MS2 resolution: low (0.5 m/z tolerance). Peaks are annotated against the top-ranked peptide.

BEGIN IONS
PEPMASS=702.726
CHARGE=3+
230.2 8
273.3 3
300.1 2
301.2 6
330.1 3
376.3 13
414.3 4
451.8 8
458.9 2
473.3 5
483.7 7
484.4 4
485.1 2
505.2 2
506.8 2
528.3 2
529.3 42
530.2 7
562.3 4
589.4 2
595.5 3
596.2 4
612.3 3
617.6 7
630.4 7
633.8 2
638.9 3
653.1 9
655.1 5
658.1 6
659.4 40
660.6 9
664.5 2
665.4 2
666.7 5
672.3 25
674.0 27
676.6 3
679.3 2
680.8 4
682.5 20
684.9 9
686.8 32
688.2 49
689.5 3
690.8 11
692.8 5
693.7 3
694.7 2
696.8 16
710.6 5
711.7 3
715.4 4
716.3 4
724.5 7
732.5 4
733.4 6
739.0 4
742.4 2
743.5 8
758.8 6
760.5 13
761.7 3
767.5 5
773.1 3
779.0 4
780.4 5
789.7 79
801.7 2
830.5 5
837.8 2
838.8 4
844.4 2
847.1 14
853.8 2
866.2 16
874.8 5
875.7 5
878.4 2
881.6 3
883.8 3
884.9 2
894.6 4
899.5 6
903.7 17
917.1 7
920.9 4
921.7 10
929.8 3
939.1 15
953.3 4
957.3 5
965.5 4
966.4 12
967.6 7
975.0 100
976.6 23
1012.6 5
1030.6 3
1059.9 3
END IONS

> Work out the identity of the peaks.
376.3 is y1, 562.3 is y3, 659.4 is y4, 760.5 is y5, 682.5 is y10++, 789.7 is y12++, 847.1 is y13++, 903.7 is y14++, 301.2 is b1, 414.3 is b2, 529.3 is b3, 743.5 is b5, 830.5 is b6, 1030.6 is b8, 674.0 is b10++, 866.2 is b14++, 742.4 is y5-H2O, 696.8 is precursor-H2O+++, 530.2 is b3 iso1, 660.6 is y4 iso1

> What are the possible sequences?
[TMT6plex]-ALDTISSIC[Carbamidomethyl]RTPGEK[TMT6plex] (prob. 0.99)